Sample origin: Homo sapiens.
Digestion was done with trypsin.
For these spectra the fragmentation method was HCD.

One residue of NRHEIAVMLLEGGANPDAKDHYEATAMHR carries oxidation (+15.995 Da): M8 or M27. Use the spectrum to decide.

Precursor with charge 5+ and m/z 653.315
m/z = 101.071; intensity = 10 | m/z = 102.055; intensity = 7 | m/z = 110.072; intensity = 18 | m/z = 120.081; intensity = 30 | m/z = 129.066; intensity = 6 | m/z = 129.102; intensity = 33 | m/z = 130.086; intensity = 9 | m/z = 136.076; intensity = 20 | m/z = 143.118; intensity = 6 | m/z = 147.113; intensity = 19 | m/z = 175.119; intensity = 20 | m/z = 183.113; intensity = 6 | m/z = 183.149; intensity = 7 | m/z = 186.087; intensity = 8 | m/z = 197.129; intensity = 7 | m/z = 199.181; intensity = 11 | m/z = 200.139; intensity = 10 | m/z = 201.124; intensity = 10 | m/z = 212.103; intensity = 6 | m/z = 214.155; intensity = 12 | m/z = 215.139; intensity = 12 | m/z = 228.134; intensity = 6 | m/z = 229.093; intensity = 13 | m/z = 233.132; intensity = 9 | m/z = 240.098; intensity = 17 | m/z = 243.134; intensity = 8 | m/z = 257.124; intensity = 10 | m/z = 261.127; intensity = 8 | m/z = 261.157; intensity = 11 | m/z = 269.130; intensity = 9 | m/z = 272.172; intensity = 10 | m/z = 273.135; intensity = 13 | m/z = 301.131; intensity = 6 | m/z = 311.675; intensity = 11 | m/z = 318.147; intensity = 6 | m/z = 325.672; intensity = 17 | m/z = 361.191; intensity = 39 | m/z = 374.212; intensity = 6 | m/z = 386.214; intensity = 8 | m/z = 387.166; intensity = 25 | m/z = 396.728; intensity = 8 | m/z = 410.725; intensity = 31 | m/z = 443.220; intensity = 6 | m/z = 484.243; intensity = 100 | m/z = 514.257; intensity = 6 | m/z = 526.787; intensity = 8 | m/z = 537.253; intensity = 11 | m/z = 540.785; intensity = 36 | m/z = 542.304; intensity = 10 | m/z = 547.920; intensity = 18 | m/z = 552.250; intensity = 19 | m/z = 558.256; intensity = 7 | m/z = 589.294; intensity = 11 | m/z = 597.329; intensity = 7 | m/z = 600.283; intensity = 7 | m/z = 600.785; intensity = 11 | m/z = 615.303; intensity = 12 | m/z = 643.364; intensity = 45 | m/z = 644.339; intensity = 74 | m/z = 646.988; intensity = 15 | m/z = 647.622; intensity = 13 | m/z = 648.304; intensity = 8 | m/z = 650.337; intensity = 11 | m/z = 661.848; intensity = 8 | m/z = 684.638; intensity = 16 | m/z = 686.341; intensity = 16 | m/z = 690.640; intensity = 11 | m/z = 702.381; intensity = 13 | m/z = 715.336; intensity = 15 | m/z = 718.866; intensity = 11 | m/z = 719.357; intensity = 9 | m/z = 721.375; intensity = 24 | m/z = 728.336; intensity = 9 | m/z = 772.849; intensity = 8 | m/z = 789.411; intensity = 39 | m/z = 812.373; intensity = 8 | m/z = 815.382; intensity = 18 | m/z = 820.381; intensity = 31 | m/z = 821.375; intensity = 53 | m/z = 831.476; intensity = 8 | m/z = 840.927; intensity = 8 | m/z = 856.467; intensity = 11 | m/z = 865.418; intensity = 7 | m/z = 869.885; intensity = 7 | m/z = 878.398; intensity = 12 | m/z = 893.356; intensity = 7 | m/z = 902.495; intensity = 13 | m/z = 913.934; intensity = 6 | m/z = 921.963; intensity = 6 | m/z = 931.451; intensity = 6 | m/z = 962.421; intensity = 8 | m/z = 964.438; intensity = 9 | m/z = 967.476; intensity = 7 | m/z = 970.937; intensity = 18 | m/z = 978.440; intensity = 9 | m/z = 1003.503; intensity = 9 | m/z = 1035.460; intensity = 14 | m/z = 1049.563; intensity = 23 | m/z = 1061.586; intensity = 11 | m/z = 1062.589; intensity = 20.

Site: M8. Peptide: NRHEIAVM(ox)LLEGGANPDAKDHYEATAMHR. When tested against b8++ at 484.243, b9++ at 540.785 and y14++ at 821.375, the placement at M8 holds and the placement at M27 does not.

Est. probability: 99%
Annotation: b8++ = 484.243, y14++ = 821.375, b6++ = 361.191, b9++ = 540.785, b7++ = 410.725, b6 = 721.375, y1 = 175.119, imm(Y) = 136.076, y18++ = 970.937, y7 = 815.382, imm(H) = 110.072, y14+++ = 547.920, b5++ = 325.672, y6 = 686.341, y12++ = 715.336, y19++ = 1035.460, internal HY-CO = 273.135, y18+++ = 647.622, internal EI-CO = 215.139, y5 = 615.303, y15++ = 878.398, b4 = 537.253, y19+++ = 690.640, b5 = 650.337, b13++ = 718.866, internal GA-CO = 101.071, internal AK = 200.139, y8 = 978.440, internal M(ox)L-CO = 233.132, y20+++ = 728.336, b4++ = 269.130, internal AN = 186.087, internal EI = 243.134, b11++ = 661.848, internal M(ox)L = 261.127, y13++ = 772.849, y14-H2O++ = 812.373, y18-NH3++ = 962.421, y15-NH3++ = 869.885, b10++ = 597.329, imm(E) = 102.055, b8 = 967.476, y9++ = 558.256, internal GA = 129.066, internal M(ox)LL = 374.212, y4 = 514.257, internal NP = 212.103, internal AVM(ox) = 318.147, y3 = 443.220, internal HY = 301.131